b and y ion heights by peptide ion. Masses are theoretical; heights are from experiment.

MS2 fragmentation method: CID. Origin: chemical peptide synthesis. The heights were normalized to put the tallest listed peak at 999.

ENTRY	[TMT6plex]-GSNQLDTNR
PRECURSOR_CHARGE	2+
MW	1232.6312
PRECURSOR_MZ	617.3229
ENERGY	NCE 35
   peak_mz        int Annotation
    844.44        999         b6
    390.21        789         y3
    729.41        120         b5
   1059.53        120         b8
    488.27         80         b3
    505.24         70         y4
    373.69         60      y6 2+
    374.22         60         b2
    945.48         50         b7
    746.38         40         y6
    947.45         40         y8
    175.12         30         y1
    287.19         20         b1
    289.16         20         y2
    860.42         20         y7
    474.23         10      y8 2+

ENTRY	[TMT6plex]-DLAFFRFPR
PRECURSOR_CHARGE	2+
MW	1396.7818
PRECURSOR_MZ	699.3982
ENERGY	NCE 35
   peak_mz        int Annotation
    527.30        999      y8 2+
    345.20        170         b1
   1053.60        130         y8
    612.34        100      b8 2+
    676.39         90         b4
    490.28         70      b6 2+
    979.56         60         b6
    529.32         50         b3
   1223.68         50         b8
    563.82         40      b7 2+
    272.17         30         y2
    419.24         30         y3
    458.28         30         b2
    575.34         30         y4
    823.46         30         b5
    869.48         30         y6
    722.41         20         y5
    940.52         20         y7
   1126.62         20         b7
    361.71         10      y5 2+
    470.76         10      y7 2+

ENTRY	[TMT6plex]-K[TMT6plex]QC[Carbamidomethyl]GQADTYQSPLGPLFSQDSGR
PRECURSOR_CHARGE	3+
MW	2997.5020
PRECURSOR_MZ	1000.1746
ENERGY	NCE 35
   peak_mz        int Annotation
    623.83        999      b7 2+
   1273.65        869        y12
    968.50        809     b13 2+
    863.44        729     b11 2+
    819.92        629     b10 2+
   1063.52        440        y10
   1360.69        410        y13
   1340.68        370     b20 2+
    587.43        300         b1
    674.36        270      b8 2+
    755.89        250      b9 2+
   1006.50        240         y9
    649.29        190         y6
    796.36        180         y7
    637.33        170     y12 2+
   1175.62        170     b17 2+
   1752.86        170        y16
    680.85        140     y13 2+
   1176.60        130        y11
    911.96        120     b12 2+
   1246.66        120         b7
   1725.86        120        b11
    530.80        110      b5 2+
   1102.08        110     b16 2+
   1488.74        110        y14
    909.44        100         y8
    969.96        100     y18 2+
   1638.83        100        b10
   1412.70         90     b22 2+
   1510.77         90         b9
   1384.19         80     b21 2+
    875.52         70         b3
   1060.60         70         b5
   1131.63         70         b6
   1347.71         70         b8
    319.17         60         y3
    566.32         60      b6 2+
    744.88         60     y14 2+
    532.26         50     y10 2+
    562.26         50         y5
    932.54         50         b4
   1651.81         50        y15
    588.80         40     y11 2+
    826.41         40     y15 2+
    934.44         40     y17 2+
   1062.50         40     y20 2+
   1219.13         40     b18 2+
   1283.16         40     b19 2+
    466.77         30      b4 2+
    503.75         30      y9 2+
    715.49         30         b2
    876.93         30     y16 2+
   1033.99         30     y19 2+
    434.20         20         y4
   1045.54         20     b15 2+
   1142.52         20     y21 2+
   1206.55         20     y22 2+
   1867.88         20        y17
   1936.00         20        b13
   1938.92         20        y18
    358.25         10      b2 2+
    438.26         10      b3 2+
   1993.02         10        b14